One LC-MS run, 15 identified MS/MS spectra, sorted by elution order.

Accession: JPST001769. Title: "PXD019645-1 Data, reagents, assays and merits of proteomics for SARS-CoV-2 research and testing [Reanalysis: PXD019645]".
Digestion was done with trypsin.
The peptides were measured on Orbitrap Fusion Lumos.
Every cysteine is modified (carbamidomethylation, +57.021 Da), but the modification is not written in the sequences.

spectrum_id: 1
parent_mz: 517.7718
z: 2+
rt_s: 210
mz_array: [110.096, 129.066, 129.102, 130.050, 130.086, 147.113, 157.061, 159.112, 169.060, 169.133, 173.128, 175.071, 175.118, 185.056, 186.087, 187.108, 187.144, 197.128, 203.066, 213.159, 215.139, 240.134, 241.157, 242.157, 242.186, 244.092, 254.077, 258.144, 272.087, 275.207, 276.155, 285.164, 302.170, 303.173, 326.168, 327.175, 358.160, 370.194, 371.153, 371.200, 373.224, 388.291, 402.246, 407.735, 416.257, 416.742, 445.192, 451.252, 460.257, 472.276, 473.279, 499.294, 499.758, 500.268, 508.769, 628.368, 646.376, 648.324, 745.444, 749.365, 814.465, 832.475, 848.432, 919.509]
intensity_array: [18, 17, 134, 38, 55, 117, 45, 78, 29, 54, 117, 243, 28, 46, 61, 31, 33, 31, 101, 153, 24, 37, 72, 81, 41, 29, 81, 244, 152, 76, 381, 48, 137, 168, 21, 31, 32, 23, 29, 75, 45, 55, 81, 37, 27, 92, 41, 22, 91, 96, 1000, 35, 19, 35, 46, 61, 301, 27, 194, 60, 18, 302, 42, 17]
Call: DSSVEELKK [99%]
Annotation:
y1-H2O	129.102
y1-NH3	130.086
y1	147.113
a2	175.071
b2-H2O	185.056
b2	203.066
b3-H2O	272.087
y2	275.207
int VEE	358.160
b4-H2O	371.153
y6^2	373.224
y3	388.291
y7-H2O^2	407.735
y7^2	416.742
int SVEE	445.192
y8-H2O^2	451.252
y8^2	460.257
int EELK	500.268
precursor-H2O^2	508.769
y5-H2O	628.368
y5	646.376
y6	745.444
y7-H2O	814.465
y7	832.475
y8	919.509

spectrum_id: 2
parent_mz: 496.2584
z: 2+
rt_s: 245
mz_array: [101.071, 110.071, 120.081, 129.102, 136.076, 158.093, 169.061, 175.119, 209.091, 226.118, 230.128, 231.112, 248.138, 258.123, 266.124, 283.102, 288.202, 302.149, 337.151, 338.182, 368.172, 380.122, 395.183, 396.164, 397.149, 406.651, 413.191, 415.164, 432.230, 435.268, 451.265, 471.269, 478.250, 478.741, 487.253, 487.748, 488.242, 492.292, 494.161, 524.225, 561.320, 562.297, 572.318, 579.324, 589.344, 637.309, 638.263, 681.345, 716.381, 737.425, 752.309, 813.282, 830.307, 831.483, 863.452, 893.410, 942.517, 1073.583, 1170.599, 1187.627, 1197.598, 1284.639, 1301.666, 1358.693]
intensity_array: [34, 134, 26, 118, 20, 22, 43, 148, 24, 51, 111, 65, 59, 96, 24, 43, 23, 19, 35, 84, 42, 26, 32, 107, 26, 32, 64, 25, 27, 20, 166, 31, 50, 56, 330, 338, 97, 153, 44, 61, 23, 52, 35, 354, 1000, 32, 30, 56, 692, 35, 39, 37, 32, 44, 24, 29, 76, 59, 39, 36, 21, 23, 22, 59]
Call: QFHQLYR [99%]
Annotation:
a1	101.071
imm H	110.071
imm F	120.081
imm Y	136.076
y1-NH3	158.093
y1	175.119
a2	248.138
b2-H2O	258.123
int HQ	266.124
y2	338.182
b3-H2O	395.183
b3-NH3	396.164
b3	413.191
y6^2	432.230
y3	451.265
precursor-H2O^2	487.253
precursor-NH3^2	487.748
b4-NH3	524.225
y4-NH3	562.297
y4	579.324
b5-NH3	637.309
y5	716.381
y6	863.452

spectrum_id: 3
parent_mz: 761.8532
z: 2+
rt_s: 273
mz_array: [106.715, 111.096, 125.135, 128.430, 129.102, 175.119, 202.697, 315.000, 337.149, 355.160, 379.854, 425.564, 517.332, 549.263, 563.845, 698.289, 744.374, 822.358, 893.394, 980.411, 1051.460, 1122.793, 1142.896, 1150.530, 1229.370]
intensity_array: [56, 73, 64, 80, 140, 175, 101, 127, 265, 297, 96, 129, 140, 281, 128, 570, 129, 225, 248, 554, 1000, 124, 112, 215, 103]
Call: EAATVASATGDSASER [90%]
Annotation:
y1	175.119
b4-H2O	355.160
y5	549.263
y8	822.358
y9	893.394
y11	1051.460
y12	1150.530

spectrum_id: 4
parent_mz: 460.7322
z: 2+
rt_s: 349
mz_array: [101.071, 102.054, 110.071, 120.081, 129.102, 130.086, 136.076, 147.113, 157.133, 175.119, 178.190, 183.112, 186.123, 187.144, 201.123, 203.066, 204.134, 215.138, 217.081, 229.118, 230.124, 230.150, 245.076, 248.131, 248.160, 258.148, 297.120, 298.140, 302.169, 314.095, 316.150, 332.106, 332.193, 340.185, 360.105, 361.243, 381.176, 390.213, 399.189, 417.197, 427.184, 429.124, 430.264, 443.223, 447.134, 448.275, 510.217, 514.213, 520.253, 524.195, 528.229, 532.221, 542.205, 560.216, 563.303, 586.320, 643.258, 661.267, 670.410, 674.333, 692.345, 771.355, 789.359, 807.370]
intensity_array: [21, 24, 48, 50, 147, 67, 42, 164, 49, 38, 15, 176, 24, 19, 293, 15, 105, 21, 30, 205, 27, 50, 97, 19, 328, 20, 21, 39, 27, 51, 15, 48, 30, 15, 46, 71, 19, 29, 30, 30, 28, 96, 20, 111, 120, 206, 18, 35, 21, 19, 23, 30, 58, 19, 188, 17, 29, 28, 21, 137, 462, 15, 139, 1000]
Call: LDEDSLTK [99%]
Annotation:
imm E	102.054
y1-H2O	129.102
y1-NH3	130.086
y1	147.113
int LT-CO	187.144
a2	201.123
int DS	203.066
int LT	215.138
int DE-CO	217.081
b2	229.118
y2-H2O	230.150
int DE	245.076
y2	248.160
int DSL-H2O	298.140
int SLT	302.169
int EDS-H2O	314.095
int DSL	316.150
int EDS	332.106
int DED	360.105
y3	361.243
int DSLT	417.197
y4-H2O	430.264
int DEDS	447.134
y4	448.275
a5	532.221
b5-H2O	542.205
b5	560.216
y5	563.303
y6-H2O	674.333
y6	692.345
y7-H2O	789.359
y7	807.370

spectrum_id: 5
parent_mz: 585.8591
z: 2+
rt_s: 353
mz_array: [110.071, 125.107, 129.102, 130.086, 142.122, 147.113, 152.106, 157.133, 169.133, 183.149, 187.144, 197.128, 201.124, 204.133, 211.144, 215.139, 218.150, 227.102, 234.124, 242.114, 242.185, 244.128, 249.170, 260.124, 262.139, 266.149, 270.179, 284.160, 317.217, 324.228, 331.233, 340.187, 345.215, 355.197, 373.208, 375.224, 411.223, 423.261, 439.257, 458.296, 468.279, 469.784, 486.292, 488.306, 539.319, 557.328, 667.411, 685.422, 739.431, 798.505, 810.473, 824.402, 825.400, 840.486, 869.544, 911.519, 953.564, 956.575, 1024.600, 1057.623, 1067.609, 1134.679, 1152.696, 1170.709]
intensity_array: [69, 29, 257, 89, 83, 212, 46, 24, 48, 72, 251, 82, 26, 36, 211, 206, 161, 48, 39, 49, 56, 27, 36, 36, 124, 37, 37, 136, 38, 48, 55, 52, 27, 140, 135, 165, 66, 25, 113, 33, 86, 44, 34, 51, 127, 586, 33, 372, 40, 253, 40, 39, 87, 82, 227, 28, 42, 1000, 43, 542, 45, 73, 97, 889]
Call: LTSAIKPEIAK [99%]
Annotation:
y1-H2O	129.102
y1-NH3	130.086
y1	147.113
a2	187.144
b2-H2O	197.128
y2-NH3	201.124
b2	215.139
y2	218.150
int PE	227.102
int TSA-H2O	242.114
int IK	242.185
int TSA	260.124
b3-H2O	284.160
y3	331.233
int PEI	340.187
a4	345.215
b4-H2O	355.197
b4	373.208
int PEIA	411.223
a5	458.296
b5-H2O	468.279
y9-H2O^2	469.784
b5	486.292
y5-H2O	539.319
y5	557.328
y6-H2O	667.411
y6	685.422
y7	798.505
b8	840.486
y8	869.544
b9	953.564
y9	956.575
b10	1024.600
y10	1057.623
precursor	1170.709

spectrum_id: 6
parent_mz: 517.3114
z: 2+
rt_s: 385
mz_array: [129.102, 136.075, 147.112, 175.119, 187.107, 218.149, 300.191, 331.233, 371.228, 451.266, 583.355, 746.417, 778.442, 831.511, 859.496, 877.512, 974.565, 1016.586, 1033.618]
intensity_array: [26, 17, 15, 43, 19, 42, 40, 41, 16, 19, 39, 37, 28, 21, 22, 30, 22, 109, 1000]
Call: RVVVEYLR [90%]
Annotation:
imm Y	136.075
y1	175.119
y3	451.266
b5	583.355
b6	746.417
y6	778.442
a7	831.511
b7	859.496
y7	877.512
precursor	1033.618

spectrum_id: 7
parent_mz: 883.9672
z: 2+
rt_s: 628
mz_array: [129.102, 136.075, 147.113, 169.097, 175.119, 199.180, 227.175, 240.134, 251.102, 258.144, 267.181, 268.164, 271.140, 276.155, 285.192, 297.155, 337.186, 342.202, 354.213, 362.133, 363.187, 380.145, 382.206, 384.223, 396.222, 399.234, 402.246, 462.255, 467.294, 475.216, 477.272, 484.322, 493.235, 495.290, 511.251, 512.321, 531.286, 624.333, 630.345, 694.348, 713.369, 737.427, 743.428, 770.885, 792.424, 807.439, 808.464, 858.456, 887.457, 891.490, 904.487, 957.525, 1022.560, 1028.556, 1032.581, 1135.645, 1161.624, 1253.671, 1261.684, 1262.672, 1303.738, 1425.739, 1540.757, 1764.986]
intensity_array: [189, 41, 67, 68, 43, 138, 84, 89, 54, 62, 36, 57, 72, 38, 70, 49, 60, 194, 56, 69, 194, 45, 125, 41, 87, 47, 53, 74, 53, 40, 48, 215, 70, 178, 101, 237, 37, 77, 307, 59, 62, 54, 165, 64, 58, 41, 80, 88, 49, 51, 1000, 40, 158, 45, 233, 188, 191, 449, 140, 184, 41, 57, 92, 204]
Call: LLDYTEKPLYENLR [99%]
Annotation:
imm Y	136.075
y1	175.119
a2	199.180
b2	227.175
b3	342.202
int DYT-H2O	362.133
int DYT	380.145
y3	402.246
y4	531.286
y5	694.348
y11^2	713.369
y12^2	770.885
y6	807.439
y7-NH3	887.457
y7	904.487
y8	1032.581
y9	1161.624
y10	1262.672
y11	1425.739
y12	1540.757

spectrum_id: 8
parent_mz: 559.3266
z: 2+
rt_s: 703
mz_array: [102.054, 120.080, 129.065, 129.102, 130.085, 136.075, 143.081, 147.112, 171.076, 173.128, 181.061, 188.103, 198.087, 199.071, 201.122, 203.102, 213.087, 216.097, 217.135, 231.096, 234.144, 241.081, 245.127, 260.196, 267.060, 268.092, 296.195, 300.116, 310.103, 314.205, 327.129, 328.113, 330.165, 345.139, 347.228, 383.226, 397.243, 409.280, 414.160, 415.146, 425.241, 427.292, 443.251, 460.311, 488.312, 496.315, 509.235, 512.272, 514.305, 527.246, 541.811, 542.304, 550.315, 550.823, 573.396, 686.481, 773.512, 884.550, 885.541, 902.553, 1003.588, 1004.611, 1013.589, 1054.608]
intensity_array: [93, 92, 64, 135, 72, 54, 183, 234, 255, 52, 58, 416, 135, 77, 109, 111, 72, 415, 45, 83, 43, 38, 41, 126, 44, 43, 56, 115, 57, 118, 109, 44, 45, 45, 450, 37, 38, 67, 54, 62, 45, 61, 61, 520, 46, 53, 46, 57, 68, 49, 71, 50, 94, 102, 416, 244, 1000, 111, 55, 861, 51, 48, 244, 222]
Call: NTESLILSLK [99%]
Annotation:
imm E	102.054
y1-H2O	129.102
y1-NH3	130.085
y1	147.112
int SL-CO	173.128
a2	188.103
b2-H2O	198.087
b2-NH3	199.071
int SL	201.122
int TE-CO	203.102
int TE-H2O	213.087
b2	216.097
int TE	231.096
y2	260.196
int SLI-H2O	296.195
int SLI	314.205
b3-H2O	327.129
b3-NH3	328.113
int ESL	330.165
b3	345.139
y3	347.228
b4-H2O	414.160
b4-NH3	415.146
int SLIL	427.292
int ESLI	443.251
y4	460.311
b5-H2O	527.246
precursor-H2O^2	550.315
y5	573.396
y6	686.481
y7	773.512
y8-H2O	884.550
y8	902.553

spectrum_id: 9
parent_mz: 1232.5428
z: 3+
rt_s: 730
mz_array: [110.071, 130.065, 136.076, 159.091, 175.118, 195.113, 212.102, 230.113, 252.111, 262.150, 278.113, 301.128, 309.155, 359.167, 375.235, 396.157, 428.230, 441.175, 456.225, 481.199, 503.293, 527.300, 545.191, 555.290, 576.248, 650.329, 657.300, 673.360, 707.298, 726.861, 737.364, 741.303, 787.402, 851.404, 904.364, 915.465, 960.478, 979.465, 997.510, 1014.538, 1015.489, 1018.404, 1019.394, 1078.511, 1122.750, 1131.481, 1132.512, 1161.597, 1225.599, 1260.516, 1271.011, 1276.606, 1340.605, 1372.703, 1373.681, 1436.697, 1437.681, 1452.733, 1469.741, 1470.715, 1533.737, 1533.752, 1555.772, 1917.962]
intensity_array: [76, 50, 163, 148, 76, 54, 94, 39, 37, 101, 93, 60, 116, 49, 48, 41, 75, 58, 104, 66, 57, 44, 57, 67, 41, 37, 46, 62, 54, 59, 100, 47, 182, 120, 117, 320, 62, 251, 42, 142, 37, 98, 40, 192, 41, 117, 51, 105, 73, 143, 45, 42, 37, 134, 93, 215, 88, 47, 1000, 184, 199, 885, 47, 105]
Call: GGYYYYHNLETQEGGWDEPPNFVQNSM[Oxidation]QLSR [99%]
Annotation:
imm H	110.071
imm Y	136.076
imm W	159.091
y1	175.118
int PP	195.113
int PN	212.102
int TQ	230.113
int HN	252.111
y2	262.150
b3	278.113
int YH	301.128
int PPN	309.155
y3	375.235
b4	441.175
int PPNF	456.225
y4	503.293
int PPNFV	555.290
y5	650.329
y6-CH4SO	673.360
y6	737.364
y7-CH4SO	787.402
y7	851.404
b7	904.364
y8-CH4SO	915.465
y8	979.465
y9-CH4SO	1014.538
b8	1018.404
b9	1131.481
y10-CH4SO	1161.597
y10	1225.599
b10	1260.516
y12-CH4SO	1372.703
y12	1436.697
y13-CH4SO	1469.741
y13	1533.752

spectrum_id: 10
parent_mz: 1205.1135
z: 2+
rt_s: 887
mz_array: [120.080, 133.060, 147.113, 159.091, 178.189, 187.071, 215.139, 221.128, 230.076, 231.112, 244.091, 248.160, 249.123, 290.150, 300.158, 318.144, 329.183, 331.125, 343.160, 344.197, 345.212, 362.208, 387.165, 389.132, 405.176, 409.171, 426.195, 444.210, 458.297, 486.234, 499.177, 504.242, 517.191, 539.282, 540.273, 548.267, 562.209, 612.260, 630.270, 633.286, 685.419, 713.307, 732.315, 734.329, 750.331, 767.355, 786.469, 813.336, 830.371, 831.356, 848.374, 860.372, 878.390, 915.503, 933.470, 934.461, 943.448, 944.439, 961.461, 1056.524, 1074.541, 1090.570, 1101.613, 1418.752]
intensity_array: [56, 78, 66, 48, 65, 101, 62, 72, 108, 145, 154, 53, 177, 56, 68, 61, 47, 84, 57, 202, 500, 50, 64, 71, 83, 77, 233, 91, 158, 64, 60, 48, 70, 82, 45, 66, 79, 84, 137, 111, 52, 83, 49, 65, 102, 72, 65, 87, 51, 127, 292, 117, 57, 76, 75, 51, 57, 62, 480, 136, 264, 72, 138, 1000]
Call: FTIADSDQLPGYSVETNILPTK [99%]
Annotation:
imm F	120.080
y1	147.113
int AD	187.071
int TI	215.139
a2	221.128
b2-H2O	231.112
int DQ	244.091
y2	248.160
b2	249.123
int PGY	318.144
int TNI	329.183
int SDQ	331.125
b3-H2O	344.197
y3	345.212
b3	362.208
int ADSD	389.132
int PGYS	405.176
int SDQL	444.210
y4	458.297
int PGYSV	504.242
b5	548.267
int PGYSVE	633.286
y6	685.419
b7-H2O	732.315
b7	750.331
y7	786.469
b8-H2O	860.372
b8	878.390
y10	1101.613
y13	1418.752

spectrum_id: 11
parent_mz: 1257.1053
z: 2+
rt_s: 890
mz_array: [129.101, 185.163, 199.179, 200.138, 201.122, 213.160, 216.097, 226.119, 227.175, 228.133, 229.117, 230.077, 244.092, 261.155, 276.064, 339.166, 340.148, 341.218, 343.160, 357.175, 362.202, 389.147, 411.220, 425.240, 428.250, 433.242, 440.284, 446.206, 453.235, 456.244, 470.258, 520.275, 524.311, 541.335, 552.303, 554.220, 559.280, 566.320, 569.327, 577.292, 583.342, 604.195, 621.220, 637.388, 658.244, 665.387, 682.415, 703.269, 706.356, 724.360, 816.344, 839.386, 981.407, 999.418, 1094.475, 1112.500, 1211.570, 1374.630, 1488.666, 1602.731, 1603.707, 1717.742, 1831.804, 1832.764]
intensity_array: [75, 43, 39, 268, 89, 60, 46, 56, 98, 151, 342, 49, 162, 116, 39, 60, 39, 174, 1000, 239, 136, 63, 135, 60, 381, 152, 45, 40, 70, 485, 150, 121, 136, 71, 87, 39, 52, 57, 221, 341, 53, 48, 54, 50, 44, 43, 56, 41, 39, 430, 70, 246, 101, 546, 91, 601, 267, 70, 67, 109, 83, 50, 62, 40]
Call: VENILLNDGGNYVLCDFGSATNK [99%]
Annotation:
y1-H2O	129.101
int VL-CO	185.163
int IL-CO	199.179
int NI-CO	200.138
a2	201.122
int VL	213.160
int TN	216.097
int IL	227.175
int NI	228.133
b2	229.117
int ND	230.077
int EN	244.092
y2	261.155
int CD	276.064
int ENI-H2O	339.166
int NIL	341.218
b3	343.160
int ENI	357.175
y3	362.202
int LCD	389.147
a4	428.250
y4	433.242
b4	456.244
int ENIL	470.258
y5	520.275
a5	541.335
b5-NH3	552.303
y6-H2O	559.280
b5	569.327
y6	577.292
b6-NH3	665.387
b6	682.415
y7-H2O	706.356
y7	724.360
y8	839.386
y9-H2O	981.407
y9	999.418
y10	1112.500
y11	1211.570
y12	1374.630
y13	1488.666
y16	1717.742

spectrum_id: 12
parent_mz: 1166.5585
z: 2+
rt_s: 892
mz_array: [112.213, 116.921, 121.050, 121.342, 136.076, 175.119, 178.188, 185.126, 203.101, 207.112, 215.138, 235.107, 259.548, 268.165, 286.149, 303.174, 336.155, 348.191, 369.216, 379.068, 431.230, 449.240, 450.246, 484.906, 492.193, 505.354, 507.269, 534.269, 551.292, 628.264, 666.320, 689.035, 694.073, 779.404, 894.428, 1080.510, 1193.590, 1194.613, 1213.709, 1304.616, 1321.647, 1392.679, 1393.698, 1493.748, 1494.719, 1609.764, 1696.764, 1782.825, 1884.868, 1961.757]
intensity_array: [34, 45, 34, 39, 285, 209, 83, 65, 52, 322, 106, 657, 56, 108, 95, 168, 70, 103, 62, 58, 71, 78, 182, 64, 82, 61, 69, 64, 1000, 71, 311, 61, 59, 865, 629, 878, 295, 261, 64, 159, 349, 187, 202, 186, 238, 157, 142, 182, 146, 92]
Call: YAITTSSDTAQLWDLDTFQR [99%]
Annotation:
imm Y	136.076
y1	175.119
int AI	185.126
int TT	203.101
a2	207.112
int IT	215.138
b2	235.107
y2-NH3	286.149
y2	303.174
b3	348.191
b4-H2O	431.230
b4	449.240
y3	450.246
y4-NH3	534.269
y4	551.292
y5	666.320
y6	779.404
y7	894.428
y8	1080.510
y9	1193.590
y10-NH3	1304.616
y10	1321.647
y11	1392.679
y12	1493.748
y15	1782.825

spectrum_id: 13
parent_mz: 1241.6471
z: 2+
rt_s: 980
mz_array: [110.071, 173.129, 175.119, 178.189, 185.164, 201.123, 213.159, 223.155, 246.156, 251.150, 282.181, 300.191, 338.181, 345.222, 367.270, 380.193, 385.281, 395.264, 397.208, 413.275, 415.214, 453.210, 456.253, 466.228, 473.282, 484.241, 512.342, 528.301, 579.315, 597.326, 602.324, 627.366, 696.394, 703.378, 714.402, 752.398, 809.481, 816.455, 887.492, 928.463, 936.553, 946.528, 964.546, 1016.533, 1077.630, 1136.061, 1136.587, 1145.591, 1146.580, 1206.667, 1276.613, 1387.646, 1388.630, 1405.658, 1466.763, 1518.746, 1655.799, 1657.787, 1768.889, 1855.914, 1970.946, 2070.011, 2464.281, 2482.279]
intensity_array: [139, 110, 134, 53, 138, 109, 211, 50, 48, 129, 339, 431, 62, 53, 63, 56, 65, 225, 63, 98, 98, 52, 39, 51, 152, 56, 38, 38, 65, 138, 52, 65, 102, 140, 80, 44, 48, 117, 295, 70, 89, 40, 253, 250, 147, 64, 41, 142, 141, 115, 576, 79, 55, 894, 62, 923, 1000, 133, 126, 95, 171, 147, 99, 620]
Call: LVSIVDSLHLEMEEALTEQVAR [99%]
Annotation:
imm H	110.071
int SI-CO	173.129
y1	175.119
a2	185.164
int SI	201.123
b2	213.159
int LH-CO	223.155
y2	246.156
int LH	251.150
b3-H2O	282.181
b3	300.191
int SLH	338.181
y3	345.222
int HLE	380.193
a4	385.281
b4-H2O	395.264
b4	413.275
int DSLH	453.210
y4-NH3	456.253
y4	473.282
b5	512.342
y5	602.324
b6	627.366
b7-H2O	696.394
y6	703.378
b7	714.402
b8-H2O	809.481
y7	816.455
y8	887.492
y16^2	928.463
a9	936.553
b9-H2O	946.528
b9	964.546
y9	1016.533
b10	1077.630
b11	1206.667
y11	1276.613
y12-H2O	1387.646
y12-NH3	1388.630
y12	1405.658
b13	1466.763
y13	1518.746
y14	1655.799
y15	1768.889
y16	1855.914
y17	1970.946
y18	2070.011
precursor	2482.279

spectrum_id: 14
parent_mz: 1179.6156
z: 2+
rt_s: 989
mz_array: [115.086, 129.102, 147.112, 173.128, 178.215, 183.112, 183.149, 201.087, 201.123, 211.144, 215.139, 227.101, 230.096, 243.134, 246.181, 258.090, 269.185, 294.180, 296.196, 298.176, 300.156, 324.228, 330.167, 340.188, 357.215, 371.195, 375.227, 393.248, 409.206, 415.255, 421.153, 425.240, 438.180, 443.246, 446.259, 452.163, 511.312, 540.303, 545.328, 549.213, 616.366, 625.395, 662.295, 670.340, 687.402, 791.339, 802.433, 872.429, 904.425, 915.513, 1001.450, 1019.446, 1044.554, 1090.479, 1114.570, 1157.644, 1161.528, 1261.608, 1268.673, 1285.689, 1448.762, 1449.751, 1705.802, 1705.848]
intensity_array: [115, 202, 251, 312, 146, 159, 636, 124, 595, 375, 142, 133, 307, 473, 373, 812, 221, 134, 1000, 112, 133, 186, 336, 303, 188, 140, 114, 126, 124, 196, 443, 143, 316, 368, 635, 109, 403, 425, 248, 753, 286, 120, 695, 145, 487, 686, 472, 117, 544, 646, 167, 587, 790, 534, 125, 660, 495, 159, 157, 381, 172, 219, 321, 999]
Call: LSLEPLPCYQLELDAAVAEVK [99%]
Annotation:
y1-H2O	129.102
y1	147.112
a2	173.128
b2-H2O	183.112
int PL-CO	183.149
int AE	201.087
b2	201.123
int PL	211.144
int LE-CO	215.139
int EP	227.101
int PC-CO	230.096
int LE	243.134
y2	246.181
int PC	258.090
b3-H2O	296.196
int LDA	300.156
int SLE	330.167
int LEP	340.188
y3-H2O	357.215
int QLE	371.195
y3	375.227
a4	415.255
int PCY	421.153
b4-H2O	425.240
b4	443.246
y4	446.259
b5	540.303
y5	545.328
int PCYQ	549.213
y6	616.366
int PCYQL	662.295
y7	687.402
int PCYQLE	791.339
y8	802.433
y9	915.513
y10	1044.554
y20-NH3^2	1114.570
y11	1157.644
y12-NH3	1268.673
y12	1285.689
y13	1448.762
y15	1705.848

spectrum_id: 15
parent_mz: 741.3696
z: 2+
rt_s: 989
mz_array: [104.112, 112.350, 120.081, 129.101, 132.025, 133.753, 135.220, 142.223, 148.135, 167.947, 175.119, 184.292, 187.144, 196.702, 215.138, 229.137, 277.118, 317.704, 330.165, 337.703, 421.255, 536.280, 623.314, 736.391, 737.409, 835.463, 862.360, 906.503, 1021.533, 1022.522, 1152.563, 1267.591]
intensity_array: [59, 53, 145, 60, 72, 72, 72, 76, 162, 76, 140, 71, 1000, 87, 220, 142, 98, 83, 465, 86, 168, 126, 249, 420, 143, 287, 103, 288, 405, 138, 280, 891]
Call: TLDMDAVLSDFVR [99%]
Annotation:
imm F	120.081
y1	175.119
a2	187.144
b2	215.138
b3	330.165
y3	421.255
y4	536.280
y5	623.314
y6	736.391
y7	835.463
y8	906.503
y9	1021.533
y10	1152.563
y11	1267.591